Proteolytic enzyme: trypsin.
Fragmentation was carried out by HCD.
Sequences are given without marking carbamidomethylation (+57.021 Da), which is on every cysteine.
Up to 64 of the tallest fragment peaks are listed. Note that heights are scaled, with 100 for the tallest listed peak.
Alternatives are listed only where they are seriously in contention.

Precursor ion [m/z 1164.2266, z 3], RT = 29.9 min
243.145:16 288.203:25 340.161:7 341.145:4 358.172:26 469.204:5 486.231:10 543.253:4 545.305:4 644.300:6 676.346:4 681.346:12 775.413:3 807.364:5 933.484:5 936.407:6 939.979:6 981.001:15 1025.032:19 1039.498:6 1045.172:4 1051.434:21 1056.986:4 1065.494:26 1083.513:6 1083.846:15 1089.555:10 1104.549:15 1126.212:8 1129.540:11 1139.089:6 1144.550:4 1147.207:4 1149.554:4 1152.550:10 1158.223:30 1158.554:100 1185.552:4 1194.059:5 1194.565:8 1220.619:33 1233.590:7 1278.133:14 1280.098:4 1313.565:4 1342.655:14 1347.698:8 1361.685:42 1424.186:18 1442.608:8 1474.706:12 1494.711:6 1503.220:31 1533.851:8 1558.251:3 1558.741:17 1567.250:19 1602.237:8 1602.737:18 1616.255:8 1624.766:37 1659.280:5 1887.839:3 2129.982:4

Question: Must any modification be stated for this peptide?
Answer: None.

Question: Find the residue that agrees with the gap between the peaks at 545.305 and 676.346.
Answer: The step is 131.041; methionine (M) has residue mass 131.040 and matches it.

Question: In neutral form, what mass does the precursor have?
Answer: Using (m/z − 1.00728) × 3, the mass is 3489.658 Da.

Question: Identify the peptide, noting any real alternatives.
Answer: NKDQGTYEDYVEGLRVFDKEGNGTVMGAEIR
Estimated probability: 0.99

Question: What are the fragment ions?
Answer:
  243.145 b2
  288.203 y2
  340.161 b3-H2O
  341.145 b3-NH3
  358.172 b3
  469.204 b4-NH3
  486.231 b4
  543.253 b5
  545.305 y5
  644.300 b6
  676.346 y6
  681.346 y13++
  775.413 y7
  807.364 b7
  933.484 y9
  936.407 b8
  939.979 y17++
  1025.032 y19++
  1045.172 y28+++
  1051.434 b9
  1056.986 b18-NH3++
  1065.494 b18++
  1083.513 y29+++
  1083.846 y29+++ isotope
  1089.555 y20++
  1104.549 y11
  1126.212 y30+++
  1129.540 b19++
  1139.089 y21++
  1158.223 prec-H2O+++
  1158.554 prec-NH3+++
  1185.552 b20-NH3++
  1194.059 b20++
  1194.565 b20++ isotope
  1220.619 y22++
  1233.590 y12
  1278.133 y23++
  1313.565 b11
  1342.655 y24++
  1361.685 y13
  1424.186 y25++
  1442.608 b12
  1474.706 y26++
  1494.711 y27-NH3++
  1503.220 y27++
  1558.251 y28-H2O++
  1558.741 y28-NH3++
  1567.250 y28++
  1602.237 b29++
  1602.737 b29++ isotope
  1616.255 y29-NH3++
  1624.766 y29++
  2129.982 b18